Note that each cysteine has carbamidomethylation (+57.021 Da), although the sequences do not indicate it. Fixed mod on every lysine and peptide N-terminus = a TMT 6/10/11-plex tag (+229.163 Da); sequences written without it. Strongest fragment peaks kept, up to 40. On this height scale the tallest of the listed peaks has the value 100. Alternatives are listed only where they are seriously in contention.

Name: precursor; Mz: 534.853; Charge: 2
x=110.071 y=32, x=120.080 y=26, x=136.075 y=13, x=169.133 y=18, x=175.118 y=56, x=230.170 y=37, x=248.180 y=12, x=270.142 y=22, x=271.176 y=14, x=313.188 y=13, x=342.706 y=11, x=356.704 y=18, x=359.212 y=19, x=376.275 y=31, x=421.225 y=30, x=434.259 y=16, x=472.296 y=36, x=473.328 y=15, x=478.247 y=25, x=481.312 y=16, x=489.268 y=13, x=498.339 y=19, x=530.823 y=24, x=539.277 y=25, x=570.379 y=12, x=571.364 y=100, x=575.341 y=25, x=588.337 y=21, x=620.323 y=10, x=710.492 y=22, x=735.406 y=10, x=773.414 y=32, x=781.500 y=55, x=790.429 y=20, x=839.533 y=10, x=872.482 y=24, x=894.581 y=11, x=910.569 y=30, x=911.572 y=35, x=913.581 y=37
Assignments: 175.118: y1, 230.170: whole tag, 271.176: y2-NH3, 359.212: b1, 472.296: b2, 481.312: y4-NH3, 498.339: y4, 571.364: b3, 710.492: y6, 781.500: b5, 894.581: b6
Best candidate: ELVPLLR
ID confidence: 0.90
Mods: only the fixed ones
Formula: C47[13C]4H90N11[15N]O12
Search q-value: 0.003
Neutral mass: 1067.691 Da

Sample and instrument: Sample origin: Felis catus. Sample details: material: kidney cortex. The digesting enzyme was trypsin. Note that the instrument was Orbitrap Fusion Lumos.